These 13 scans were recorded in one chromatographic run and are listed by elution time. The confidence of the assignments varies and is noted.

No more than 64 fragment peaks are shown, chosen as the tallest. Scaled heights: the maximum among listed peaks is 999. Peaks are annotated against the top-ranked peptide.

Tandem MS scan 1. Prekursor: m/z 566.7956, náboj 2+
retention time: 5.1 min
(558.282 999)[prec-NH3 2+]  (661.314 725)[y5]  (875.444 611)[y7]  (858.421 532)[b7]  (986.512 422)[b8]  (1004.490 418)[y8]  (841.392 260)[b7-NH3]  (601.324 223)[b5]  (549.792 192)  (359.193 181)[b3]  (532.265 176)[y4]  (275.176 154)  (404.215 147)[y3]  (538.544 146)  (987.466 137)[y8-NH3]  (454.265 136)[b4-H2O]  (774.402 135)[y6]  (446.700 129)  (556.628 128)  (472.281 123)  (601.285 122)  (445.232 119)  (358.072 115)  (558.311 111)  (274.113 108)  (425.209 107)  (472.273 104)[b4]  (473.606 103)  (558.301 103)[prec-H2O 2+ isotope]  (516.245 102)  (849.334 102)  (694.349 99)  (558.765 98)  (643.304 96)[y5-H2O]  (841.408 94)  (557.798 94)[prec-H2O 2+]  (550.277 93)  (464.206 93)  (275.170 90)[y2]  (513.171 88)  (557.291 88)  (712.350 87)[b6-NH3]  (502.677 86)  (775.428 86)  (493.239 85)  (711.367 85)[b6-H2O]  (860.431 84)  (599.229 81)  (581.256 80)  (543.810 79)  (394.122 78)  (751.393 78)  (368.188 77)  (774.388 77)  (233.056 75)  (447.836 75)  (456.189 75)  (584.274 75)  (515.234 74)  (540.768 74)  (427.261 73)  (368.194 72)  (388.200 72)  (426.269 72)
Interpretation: KETIEQEKQ
Est. probability: 0.99
Alternatives: -
Measured neutral mass: 1131.577 Da
Stretches of unproven order: none

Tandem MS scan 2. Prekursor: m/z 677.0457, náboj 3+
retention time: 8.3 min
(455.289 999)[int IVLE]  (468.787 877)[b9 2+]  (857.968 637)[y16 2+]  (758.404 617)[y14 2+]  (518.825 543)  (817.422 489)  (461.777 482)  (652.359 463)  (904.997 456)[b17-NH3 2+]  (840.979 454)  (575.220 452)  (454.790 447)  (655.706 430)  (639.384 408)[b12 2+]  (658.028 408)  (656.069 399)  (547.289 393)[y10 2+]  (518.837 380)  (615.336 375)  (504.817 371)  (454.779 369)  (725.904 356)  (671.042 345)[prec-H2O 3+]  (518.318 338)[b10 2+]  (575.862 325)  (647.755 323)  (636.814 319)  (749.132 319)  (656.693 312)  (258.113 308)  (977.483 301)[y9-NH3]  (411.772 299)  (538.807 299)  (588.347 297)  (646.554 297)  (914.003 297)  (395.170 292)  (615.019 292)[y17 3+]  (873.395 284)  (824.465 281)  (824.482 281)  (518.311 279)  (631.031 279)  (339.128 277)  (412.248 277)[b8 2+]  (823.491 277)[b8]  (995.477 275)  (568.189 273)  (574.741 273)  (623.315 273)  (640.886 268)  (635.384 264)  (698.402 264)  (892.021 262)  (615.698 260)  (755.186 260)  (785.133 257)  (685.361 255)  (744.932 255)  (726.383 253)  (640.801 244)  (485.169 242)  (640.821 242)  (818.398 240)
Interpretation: SVKAKTAHIVLEDGTKM(+15.99)KG
Est. probability: 0.90
Alternatives: -
Measured neutral mass: 2028.115 Da
Stretches of unproven order: S1-V2, A4-K5, T6-H8, L11-E12, D13-G19

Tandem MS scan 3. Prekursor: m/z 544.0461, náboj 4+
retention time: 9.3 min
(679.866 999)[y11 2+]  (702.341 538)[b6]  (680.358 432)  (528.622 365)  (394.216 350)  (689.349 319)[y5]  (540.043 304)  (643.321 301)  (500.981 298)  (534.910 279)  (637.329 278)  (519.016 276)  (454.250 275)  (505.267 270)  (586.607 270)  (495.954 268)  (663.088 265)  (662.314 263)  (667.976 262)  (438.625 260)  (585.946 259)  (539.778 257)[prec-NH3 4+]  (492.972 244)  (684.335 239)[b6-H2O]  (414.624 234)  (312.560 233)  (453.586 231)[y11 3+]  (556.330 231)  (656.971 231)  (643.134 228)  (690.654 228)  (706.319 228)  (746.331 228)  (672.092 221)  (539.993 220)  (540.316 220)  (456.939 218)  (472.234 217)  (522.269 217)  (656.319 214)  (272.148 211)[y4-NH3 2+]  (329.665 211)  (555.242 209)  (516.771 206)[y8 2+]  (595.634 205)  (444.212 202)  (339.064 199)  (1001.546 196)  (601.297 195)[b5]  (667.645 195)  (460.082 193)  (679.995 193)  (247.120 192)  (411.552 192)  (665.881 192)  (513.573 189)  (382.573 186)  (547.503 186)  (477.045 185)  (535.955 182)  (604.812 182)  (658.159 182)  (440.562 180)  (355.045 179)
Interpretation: TQEKNTLPTKETIEQEKR
Est. probability: 0.60
Alternatives: none of these, probability 0.40
Measured neutral mass: 2172.155 Da

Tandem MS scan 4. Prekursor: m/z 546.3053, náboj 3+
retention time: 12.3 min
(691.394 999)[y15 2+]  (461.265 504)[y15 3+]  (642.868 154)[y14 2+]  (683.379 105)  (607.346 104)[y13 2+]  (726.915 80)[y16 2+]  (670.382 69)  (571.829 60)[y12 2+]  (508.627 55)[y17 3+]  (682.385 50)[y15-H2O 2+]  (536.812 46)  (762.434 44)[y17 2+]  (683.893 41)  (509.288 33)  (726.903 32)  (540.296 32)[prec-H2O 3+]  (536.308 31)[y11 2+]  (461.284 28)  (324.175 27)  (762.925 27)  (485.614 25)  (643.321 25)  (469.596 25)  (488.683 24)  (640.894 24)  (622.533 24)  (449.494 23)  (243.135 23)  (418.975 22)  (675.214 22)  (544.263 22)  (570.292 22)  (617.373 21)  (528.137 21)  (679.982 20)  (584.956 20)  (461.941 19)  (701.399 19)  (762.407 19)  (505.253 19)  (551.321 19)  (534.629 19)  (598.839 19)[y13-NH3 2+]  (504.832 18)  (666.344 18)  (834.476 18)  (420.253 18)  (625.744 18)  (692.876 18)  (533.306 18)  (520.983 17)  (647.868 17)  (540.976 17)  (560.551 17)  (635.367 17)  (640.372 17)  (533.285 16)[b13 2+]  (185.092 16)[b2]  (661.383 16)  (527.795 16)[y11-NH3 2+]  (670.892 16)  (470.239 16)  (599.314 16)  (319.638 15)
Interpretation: (+42.01)-AAAPAAAGAGASRGRRLA
Est. probability: 0.90
Alternatives: -
Measured neutral mass: 1635.894 Da
Stretches of unproven order: G8-R13, G14-A18

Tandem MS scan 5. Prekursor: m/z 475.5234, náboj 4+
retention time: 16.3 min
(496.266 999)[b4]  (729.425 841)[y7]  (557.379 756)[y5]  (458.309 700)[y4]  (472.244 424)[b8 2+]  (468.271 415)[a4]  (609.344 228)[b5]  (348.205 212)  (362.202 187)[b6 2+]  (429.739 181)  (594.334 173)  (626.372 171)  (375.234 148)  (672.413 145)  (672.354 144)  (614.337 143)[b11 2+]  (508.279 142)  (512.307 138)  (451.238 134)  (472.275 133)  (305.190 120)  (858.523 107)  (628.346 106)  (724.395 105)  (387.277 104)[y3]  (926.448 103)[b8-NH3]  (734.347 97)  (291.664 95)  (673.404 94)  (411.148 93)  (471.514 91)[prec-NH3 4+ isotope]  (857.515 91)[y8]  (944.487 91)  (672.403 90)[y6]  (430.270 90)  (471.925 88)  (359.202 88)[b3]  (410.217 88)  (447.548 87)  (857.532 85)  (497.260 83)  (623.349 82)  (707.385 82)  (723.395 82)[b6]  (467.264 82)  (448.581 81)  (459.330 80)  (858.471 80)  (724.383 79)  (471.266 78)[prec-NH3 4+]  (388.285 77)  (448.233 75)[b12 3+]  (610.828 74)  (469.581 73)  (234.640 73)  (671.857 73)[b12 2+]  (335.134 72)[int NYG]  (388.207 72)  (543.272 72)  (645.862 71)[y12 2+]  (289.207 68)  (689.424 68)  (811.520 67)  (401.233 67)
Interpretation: TRTHINYGVKGDVAVIR
Est. probability: 0.99
Alternatives: -
Measured neutral mass: 1898.064 Da
Stretches of unproven order: T1-T3, Y7-G8, V15-R17

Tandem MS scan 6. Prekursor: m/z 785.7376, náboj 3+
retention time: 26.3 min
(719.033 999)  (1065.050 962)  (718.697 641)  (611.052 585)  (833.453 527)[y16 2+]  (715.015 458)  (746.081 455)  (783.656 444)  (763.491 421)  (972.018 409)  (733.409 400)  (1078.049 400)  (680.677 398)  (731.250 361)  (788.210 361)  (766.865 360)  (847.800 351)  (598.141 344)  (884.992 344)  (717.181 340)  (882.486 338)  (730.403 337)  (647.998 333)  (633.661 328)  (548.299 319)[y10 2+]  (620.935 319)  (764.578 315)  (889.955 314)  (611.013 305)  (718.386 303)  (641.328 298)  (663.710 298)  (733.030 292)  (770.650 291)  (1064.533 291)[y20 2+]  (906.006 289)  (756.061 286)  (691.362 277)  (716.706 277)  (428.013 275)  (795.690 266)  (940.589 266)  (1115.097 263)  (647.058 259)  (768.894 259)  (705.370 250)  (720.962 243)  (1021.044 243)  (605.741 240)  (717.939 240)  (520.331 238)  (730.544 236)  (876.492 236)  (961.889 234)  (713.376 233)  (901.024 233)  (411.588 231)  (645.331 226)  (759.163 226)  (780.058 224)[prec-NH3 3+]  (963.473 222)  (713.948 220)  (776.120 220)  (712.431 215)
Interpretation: AGVGEFEAGISKNGQTREHALLA
Est. probability: 0.60
Alternatives: none of these, probability 0.40
Measured neutral mass: 2354.191 Da

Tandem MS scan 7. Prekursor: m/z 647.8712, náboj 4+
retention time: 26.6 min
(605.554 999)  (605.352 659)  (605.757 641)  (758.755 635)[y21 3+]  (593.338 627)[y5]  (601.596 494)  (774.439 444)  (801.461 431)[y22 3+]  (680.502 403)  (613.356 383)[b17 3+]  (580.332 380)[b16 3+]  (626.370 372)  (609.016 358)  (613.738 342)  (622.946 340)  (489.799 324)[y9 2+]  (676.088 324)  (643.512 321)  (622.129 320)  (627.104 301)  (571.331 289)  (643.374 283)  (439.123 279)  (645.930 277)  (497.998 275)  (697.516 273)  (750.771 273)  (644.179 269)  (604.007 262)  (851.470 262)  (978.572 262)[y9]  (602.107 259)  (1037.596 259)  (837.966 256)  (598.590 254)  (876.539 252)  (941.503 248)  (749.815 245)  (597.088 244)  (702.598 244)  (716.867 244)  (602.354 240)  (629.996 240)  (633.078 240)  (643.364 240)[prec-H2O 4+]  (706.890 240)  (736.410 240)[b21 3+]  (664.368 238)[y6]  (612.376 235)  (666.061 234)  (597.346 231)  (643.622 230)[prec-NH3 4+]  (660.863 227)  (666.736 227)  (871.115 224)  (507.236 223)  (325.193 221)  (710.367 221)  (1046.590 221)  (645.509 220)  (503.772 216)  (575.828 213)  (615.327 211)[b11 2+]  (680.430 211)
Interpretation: SVKDTDLSRNIPGKVKVSAPNLLH
Est. probability: 0.85
Alternatives: none of these, probability 0.15
Measured neutral mass: 2587.456 Da
Stretches of unproven order: S1-V2, D4-I11, P12-V15, P20-N21, L22-H24

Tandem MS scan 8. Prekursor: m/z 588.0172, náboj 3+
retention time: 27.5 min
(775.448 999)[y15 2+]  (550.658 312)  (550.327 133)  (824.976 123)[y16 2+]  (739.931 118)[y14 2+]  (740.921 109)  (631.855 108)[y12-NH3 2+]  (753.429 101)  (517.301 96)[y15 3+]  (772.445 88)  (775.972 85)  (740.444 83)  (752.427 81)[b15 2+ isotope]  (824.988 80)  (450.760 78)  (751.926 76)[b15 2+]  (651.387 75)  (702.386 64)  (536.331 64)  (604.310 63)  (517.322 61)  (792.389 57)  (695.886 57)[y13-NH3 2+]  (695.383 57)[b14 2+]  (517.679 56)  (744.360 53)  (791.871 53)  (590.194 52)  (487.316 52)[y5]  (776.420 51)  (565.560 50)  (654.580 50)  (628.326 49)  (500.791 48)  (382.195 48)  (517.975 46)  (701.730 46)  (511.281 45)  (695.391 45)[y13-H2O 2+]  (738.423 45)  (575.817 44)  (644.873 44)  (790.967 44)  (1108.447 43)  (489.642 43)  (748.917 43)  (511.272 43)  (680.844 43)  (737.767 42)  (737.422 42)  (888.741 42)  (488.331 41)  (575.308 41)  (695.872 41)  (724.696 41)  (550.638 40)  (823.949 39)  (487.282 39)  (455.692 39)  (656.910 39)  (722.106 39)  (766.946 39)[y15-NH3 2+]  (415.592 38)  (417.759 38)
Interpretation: IVAAKRTPFGAYGGLLK
Est. probability: 0.90
Alternatives: -
Measured neutral mass: 1761.030 Da
Stretches of unproven order: A4-Y12, L16-K17

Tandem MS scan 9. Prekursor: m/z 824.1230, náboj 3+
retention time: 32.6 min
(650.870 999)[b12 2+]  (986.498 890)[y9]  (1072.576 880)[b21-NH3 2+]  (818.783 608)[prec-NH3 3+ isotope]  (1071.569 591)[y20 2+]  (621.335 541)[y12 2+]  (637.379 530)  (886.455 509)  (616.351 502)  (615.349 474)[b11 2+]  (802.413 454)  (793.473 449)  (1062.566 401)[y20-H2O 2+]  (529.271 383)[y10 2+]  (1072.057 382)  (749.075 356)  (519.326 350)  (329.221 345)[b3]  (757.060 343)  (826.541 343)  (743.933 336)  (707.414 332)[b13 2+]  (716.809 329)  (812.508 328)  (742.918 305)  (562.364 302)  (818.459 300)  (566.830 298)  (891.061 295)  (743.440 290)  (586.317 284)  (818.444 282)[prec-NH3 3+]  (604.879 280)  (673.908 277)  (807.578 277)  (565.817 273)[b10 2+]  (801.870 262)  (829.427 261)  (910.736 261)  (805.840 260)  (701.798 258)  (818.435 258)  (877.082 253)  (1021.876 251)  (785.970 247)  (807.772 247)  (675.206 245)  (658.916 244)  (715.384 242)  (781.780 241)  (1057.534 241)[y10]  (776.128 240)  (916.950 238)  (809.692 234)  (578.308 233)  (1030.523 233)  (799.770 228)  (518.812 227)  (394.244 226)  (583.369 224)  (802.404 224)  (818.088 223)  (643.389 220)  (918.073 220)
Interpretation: KTVPKTVDNFVALATGEKGFGYK
Est. probability: 0.90
Alternatives: -
Measured neutral mass: 2469.347 Da
Stretches of unproven order: K1-V3, P4-F10, T15-K23

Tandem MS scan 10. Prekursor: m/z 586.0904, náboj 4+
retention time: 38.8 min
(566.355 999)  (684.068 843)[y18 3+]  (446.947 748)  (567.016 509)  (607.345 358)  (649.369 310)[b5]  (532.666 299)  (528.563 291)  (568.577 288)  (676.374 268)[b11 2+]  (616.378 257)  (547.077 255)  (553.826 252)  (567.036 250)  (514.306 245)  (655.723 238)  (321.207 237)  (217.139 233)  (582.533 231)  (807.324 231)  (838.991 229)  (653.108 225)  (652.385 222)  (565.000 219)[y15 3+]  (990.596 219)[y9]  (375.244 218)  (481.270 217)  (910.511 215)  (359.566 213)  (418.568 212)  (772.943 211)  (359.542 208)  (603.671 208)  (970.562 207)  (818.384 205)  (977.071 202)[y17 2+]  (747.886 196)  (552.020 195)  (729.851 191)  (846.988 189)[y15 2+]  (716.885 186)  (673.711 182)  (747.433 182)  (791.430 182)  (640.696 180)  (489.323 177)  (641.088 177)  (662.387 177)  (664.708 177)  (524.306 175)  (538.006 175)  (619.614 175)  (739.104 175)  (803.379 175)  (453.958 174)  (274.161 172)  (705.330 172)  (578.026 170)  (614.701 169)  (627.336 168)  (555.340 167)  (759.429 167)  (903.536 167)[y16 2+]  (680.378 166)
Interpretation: KYPFILPHQQVDKGAIKFVL
Est. probability: 0.90
Alternatives: -
Measured neutral mass: 2340.332 Da
Stretches of unproven order: K1-Y2, L6-V11, D12-L20

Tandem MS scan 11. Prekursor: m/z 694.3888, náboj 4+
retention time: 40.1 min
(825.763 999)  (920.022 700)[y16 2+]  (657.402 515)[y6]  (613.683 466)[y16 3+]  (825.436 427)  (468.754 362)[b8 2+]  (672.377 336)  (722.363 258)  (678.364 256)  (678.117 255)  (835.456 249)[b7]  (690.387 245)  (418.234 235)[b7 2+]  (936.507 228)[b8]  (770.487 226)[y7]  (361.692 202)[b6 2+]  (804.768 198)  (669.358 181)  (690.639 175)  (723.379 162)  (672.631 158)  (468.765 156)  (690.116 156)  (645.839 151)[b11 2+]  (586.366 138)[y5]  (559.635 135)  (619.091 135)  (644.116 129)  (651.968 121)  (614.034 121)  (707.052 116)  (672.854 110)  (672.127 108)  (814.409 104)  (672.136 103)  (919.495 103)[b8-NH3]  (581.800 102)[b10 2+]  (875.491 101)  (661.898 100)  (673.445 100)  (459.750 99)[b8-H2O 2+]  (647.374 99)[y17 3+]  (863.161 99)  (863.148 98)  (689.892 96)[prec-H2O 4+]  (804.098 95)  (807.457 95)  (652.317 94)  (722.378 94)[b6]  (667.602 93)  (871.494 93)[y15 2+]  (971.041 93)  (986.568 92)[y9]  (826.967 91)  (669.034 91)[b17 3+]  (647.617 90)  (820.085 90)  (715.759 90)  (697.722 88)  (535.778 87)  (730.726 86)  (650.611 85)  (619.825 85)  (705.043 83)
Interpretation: (+42.01)-AHRFPALTPEQKKELSEIAQRIVA
Est. probability: 0.90
Alternatives: -
Measured neutral mass: 2773.526 Da
Stretches of unproven order: A1-A6, K12-L15, S16-E17, Q20-A24

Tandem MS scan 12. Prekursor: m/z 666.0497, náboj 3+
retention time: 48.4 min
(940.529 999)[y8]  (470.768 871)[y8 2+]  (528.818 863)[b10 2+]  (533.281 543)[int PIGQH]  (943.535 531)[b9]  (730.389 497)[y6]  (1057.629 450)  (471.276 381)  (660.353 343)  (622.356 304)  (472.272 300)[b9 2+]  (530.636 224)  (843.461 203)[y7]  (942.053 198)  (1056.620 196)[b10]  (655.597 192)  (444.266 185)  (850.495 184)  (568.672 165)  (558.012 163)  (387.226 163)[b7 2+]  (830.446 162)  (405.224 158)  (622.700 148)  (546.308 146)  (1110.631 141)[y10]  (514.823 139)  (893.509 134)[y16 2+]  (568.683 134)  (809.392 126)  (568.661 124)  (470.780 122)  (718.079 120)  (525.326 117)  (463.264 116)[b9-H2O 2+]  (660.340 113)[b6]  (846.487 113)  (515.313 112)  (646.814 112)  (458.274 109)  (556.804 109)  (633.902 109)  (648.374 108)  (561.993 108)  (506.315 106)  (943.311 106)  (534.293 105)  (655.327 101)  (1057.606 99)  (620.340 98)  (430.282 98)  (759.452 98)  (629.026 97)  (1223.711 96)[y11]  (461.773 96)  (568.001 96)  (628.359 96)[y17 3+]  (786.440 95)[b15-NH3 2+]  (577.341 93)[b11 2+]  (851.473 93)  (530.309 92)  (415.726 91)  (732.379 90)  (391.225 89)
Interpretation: LPSPQHILGLPIGQHIYL
Est. probability: 0.90
Alternatives: -
Measured neutral mass: 1995.127 Da
Stretches of unproven order: S3-H6, G13-L18

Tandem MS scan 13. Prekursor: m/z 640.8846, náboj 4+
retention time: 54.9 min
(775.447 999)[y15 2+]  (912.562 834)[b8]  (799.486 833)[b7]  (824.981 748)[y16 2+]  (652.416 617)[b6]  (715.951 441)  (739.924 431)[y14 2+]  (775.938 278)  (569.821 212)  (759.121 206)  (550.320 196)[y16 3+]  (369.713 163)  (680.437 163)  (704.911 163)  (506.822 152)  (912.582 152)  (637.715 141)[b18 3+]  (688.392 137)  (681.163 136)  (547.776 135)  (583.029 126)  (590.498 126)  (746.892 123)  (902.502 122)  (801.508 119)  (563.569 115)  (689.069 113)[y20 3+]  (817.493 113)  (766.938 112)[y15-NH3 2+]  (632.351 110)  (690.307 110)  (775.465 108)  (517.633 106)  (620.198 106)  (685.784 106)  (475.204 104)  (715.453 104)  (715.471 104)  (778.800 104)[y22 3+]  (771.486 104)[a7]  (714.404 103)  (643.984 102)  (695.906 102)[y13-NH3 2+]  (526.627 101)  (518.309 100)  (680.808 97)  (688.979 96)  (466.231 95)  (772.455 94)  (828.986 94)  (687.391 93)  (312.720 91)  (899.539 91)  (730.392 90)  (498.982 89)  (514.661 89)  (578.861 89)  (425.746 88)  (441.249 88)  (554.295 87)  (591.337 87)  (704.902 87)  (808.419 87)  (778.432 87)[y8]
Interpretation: (+42.01)-ALLRGVFIVAAKRTPFGAYGGLLK
Est. probability: 0.90
Alternatives: -
Measured neutral mass: 2559.509 Da
Stretches of unproven order: A1-L2, L3-R4, G5-V6, A11-F16, G17-A18, Y19-K24

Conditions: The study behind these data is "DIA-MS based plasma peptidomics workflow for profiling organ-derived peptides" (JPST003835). The biological source of the sample is Mus musculus. Sample details: material: liver; extract: endogenous peptide extract. Peptides analyzed as is, no protease digest. Instrument: timsTOF HT.